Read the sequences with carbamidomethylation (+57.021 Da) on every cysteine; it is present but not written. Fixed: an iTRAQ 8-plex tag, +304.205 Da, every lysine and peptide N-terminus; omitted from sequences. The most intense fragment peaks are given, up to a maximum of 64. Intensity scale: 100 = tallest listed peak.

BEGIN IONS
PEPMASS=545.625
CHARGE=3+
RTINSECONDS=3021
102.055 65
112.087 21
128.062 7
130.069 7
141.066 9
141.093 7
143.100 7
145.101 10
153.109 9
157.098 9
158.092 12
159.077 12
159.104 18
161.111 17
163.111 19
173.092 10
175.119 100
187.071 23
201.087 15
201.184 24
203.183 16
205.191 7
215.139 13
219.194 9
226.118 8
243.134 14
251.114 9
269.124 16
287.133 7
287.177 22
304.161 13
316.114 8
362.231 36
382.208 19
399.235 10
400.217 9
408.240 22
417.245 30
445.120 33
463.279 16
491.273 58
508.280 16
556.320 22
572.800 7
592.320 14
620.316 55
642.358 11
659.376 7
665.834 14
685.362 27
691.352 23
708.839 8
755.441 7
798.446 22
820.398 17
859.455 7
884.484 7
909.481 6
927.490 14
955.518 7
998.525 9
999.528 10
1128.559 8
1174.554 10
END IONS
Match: GEEAELERLER
Probability correct: 99%
Close rivals: none in contention
Elemental formula: C61[13C]7H115N20[15N]O25
Calculated monoisotopic mass: 1633.8578 Da
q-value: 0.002
Measured neutral mass: 1633.853 Da
Peaks accounted for:
y1 175.119
y2 304.161
y3 417.245
y4^2 287.177
y6^2 408.240
y8^2 508.280
y9^2 572.800
y9^3 382.208
b1 362.231
b2 491.273
b3 620.316
b4 691.352
b5 820.398
y1-NH3 158.092
y2-NH3 287.133
y3-H2O 399.235
y3-NH3 400.217
y4-NH3 556.320
y5-NH3 685.362
y6-NH3 798.446
y7-NH3 927.490
y8-NH3 998.525
a2 463.279
a3 592.320
EA-CO internal 173.092
EA internal 201.087
EL-CO internal 215.139
EL internal 243.134
imm E 102.055
imm R-NH3 112.087
y8-NH3 iso1 999.528

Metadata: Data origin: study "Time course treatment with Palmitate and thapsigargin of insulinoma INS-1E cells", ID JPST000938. The origin of the sample is Rattus rattus. Recorded for this sample: material: INS-1E insulinoma cells; strain: INS-1E. The sample was digested using trypsin. These are HCD spectra acquired on LTQ Orbitrap Velos.